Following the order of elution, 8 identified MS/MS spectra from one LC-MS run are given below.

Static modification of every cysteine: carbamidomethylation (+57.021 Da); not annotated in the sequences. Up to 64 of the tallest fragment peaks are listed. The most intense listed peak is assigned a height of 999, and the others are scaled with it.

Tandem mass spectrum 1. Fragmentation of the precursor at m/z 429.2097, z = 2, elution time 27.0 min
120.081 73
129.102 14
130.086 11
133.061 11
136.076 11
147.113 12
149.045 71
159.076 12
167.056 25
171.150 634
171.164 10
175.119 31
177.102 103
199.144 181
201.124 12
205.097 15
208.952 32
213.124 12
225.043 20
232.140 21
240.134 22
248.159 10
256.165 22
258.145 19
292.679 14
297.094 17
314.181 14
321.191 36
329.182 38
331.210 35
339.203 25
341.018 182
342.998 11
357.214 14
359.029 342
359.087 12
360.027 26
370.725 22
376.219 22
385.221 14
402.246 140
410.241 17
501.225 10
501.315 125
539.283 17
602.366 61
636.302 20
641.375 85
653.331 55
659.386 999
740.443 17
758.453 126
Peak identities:
147.11	y1 +K
248.16	y2 +T
376.22	y4 +GA
539.28	y5 +Y
653.33	y6 +N
205.10	b2 +GF
129.10	y1-H2O
130.09	y1-NH3
636.30	y6-NH3
177.10	a2
120.08	immonium F
136.08	immonium Y
Interpretation: GFNYGATK
Match confidence: fairly high, 90%
Formula: C39H56N10O12; Source protein: Probable glucan endo-1,3-beta-glucosidase eglC (eglC, Q2UUZ1)
Probable co-eluting peptide: VVGTVAVGR (2+, m/z 429.26): y1 175.12, b2 199.14, y2 232.14, b3 256.17, y3 331.21, b4 357.21, y4 402.25, y5 501.32, y6 602.37, y7 659.39, y8 758.45

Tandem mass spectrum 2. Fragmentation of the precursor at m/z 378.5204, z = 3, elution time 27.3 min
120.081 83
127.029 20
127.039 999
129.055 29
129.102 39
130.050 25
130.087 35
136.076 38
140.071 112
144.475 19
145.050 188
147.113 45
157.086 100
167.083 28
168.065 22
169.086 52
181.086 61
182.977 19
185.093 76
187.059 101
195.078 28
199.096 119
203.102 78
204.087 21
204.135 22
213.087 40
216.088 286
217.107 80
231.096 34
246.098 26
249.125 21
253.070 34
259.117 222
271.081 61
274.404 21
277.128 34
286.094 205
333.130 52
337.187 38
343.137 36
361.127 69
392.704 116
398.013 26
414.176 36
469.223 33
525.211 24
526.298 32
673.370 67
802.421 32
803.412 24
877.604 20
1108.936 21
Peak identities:
147.11	y1 +K
526.30	y4 +EHI
673.37	y5 +F
337.19	y5 2+
802.42	y6 +E
231.10	b2 +ET
129.10	y1-H2O
130.09	y1-NH3
392.70	y6-H2O 2+
213.09	b2-H2O
203.10	a2
120.08	immonium F
Interpretation: ETTEFEHIK
Match confidence: fairly high, 90%
Formula: C50H76N12O18; Source protein: DNA, SC012 (AO090012000247, Q2UDA9)

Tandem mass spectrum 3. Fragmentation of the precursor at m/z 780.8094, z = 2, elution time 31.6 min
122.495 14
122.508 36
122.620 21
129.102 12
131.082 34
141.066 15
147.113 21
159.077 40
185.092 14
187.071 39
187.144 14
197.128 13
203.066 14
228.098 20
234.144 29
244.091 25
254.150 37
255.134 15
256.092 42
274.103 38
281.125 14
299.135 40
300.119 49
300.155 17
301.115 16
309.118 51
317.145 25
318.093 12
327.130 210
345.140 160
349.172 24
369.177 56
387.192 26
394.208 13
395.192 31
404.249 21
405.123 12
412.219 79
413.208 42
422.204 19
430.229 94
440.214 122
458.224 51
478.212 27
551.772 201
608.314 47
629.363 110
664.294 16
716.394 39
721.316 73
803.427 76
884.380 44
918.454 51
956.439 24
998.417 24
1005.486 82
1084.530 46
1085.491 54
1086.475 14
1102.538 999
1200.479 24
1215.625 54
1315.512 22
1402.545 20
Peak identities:
147.11	y1 +K
234.14	y2 +S
349.17	y3 +D
478.21	y4 +E
664.29	y5 +W
721.32	y6 +G
884.38	y7 +Y
998.42	y8 +N
1200.48	y10 +DS
1315.51	y11 +D
1402.55	y12 +S
159.08	b2 +AS
129.10	y1-H2O
141.07	b2-H2O
228.10	b3-H2O
131.08	a2
Interpretation: ASSDDSNYGWEDSK
Match confidence: fairly high, 90%
Formula: C64H89N17O29; Source protein: Probable beta-glucosidase A (bglA, Q2UUD6)

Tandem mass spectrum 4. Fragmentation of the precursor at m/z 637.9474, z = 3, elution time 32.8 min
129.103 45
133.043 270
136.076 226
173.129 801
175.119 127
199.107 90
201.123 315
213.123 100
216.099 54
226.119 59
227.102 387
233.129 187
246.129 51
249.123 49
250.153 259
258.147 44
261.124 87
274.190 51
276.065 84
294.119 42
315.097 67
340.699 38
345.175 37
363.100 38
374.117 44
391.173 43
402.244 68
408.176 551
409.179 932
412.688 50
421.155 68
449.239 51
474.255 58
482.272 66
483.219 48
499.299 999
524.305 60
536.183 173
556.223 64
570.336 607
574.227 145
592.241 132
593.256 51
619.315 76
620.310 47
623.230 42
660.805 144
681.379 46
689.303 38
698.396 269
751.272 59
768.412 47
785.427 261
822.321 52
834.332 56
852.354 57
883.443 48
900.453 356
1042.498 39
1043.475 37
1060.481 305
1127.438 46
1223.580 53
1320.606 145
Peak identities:
175.12	y1 +R
274.19	y2 +V
402.24	y3 +Q
499.30	y4 +P
250.15	y4 2+
570.34	y5 +A
698.40	y6 +Q
785.43	y7 +S
900.45	y8 +D
1060.48	y9 +C
1320.61	y11 +PY
660.81	y11 2+
201.12	b2 +TV
258.15	b3 +G
345.18	b4 +S
592.24	b6 +SC
689.30	b7 +P
852.35	b8 +Y
482.27	y4-NH3
681.38	y6-NH3
768.41	y7-NH3
574.23	b6-H2O
173.13	a2
216.10	internal-SQ
226.12	internal-PQ
233.13	internal-PY-CO
261.12	internal-PY
276.07	internal-CD
363.10	internal-CDS
421.16	internal-CPY
536.18	internal-PYCD
751.27	internal-PYCDSQ
133.04	immonium C(cam)
136.08	immonium Y
Interpretation: TVGSSCPYCDSQAPQVR
Match confidence: high, 99%
Formula: C77H122N24O29S2; Source protein: Glucoamylase (glaA, P36914)

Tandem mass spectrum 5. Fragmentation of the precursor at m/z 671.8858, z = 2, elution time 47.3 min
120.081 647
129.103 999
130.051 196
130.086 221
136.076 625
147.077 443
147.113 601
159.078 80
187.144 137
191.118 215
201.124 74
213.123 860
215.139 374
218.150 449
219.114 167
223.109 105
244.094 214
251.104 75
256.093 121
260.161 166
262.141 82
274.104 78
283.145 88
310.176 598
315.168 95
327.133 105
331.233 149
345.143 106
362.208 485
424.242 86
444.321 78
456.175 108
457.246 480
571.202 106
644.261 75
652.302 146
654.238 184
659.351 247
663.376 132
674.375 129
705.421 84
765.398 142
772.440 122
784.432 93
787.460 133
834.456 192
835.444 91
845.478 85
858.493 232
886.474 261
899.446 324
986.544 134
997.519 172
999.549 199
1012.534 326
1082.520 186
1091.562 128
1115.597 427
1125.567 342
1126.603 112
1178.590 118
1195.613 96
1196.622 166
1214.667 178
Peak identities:
147.11	y1 +K
218.15	y2 +A
331.23	y3 +I
444.32	y4 +I
674.38	y6 +DD
787.46	y7 +I
858.49	y8 +A
986.54	y9 +Q
1115.60	y10 +E
1214.67	y11 +V
784.43	b7
899.45	b8 +D
1012.53	b9 +I
129.10	y1-H2O
130.09	y1-NH3
201.12	y2-NH3
663.38	precursor-NH3 2+
Interpretation: KVEQAIDDIIAK
Match confidence: fairly high, 90%
Formula: C59H103N15O20; Source protein: Cell wall mannoprotein 1 (AO090011000119, Q2U193)

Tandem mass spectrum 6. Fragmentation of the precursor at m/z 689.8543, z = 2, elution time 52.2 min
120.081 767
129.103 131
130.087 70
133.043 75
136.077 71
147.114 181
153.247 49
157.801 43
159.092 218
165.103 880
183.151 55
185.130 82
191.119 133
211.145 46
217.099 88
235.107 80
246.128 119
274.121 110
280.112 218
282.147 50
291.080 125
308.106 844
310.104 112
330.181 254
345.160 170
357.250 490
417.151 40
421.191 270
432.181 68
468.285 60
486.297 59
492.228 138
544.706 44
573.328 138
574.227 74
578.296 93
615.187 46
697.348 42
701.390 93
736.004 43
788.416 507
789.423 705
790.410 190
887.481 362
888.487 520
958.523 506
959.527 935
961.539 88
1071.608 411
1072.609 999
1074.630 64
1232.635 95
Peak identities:
147.11	y1 +K
357.25	y3 +PI
486.30	y4 +E
573.33	y5 +S
701.39	y6 +Q
788.42	y7 +S
887.48	y8 +V
958.52	y9 +A
1071.61	y10 +L
308.11	b2 +FC
421.19	b3 +L
492.23	b4 +A
129.10	y1-H2O
130.09	y1-NH3
468.29	y4-H2O
280.11	a2
183.15	internal-PI-CO
185.13	internal-LA
211.15	internal-PI
246.13	internal-CL-CO
274.12	internal-CL
345.16	internal-CLA
120.08	immonium F
133.04	immonium C(cam)
Interpretation: FCLAVSQSEPIK
Match confidence: high, 99%
Formula: C61H99N15O19S; Source protein: hydroxyacylglutathione hydrolase (AO090120000408, Q2U626)

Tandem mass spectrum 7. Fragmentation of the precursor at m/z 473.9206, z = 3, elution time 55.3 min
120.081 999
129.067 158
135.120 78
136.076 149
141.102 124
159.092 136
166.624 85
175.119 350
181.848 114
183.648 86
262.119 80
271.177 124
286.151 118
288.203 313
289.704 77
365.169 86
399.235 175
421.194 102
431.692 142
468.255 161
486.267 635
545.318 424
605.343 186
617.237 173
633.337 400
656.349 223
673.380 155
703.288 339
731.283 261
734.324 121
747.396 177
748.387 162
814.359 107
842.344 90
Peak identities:
175.12	y1 +R
288.20	y2 +L
545.32	y4 +AW
673.38	y5 +Q
286.15	b2 +RE
399.24	b3 +I
486.27	b4 +S
633.34	b5 +F
271.18	y2-NH3
656.35	y5-NH3
605.34	a5
262.12	internal-FN
120.08	immonium F
159.09	immonium W
Interpretation: REISFNQAWLR
Match confidence: high, 99%
Formula: C64H98N20O17; Source protein: DNA, SC005 (AO090005001484, Q2UPW2)

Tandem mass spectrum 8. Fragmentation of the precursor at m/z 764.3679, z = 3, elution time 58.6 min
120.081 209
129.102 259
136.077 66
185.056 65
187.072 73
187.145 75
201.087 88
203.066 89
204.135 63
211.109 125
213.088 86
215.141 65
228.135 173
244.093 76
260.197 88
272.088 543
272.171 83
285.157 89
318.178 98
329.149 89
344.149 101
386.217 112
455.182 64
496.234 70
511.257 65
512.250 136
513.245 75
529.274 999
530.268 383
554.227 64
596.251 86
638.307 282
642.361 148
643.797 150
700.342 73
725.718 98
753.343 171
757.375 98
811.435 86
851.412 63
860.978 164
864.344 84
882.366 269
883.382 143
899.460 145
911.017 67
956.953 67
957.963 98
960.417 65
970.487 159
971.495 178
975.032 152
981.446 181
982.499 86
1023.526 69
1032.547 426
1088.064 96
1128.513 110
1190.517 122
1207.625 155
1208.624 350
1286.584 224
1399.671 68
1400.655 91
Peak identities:
204.14	y2 +GK
318.18	y3 +N
529.27	y5 +PN
642.36	y6 +I
899.46	y8 +EQ
187.07	b2 +GE
129.10	y1-H2O
512.25	y5-NH3
960.42	b9-H2O
329.15	internal-AEQ
Interpretation: GESTNM[Oxidation]QTLETIAEQIPNNGK
Match confidence: fairly high, 90%
Formula: C93H155N27O38S; Source protein: DNA, SC003 (AO090003000982, Q2UK24)

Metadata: Species listed for the study: Lathyrus oleraceus and Aspergillus oryzae RIB40. Conditions of this sample: material: aqueous extract of colonized pea; time: 7 days; medium: whole yellow pea (solid-state fermentation). Proteolysis: trypsin. Data were collected on Orbitrap Exploris 480.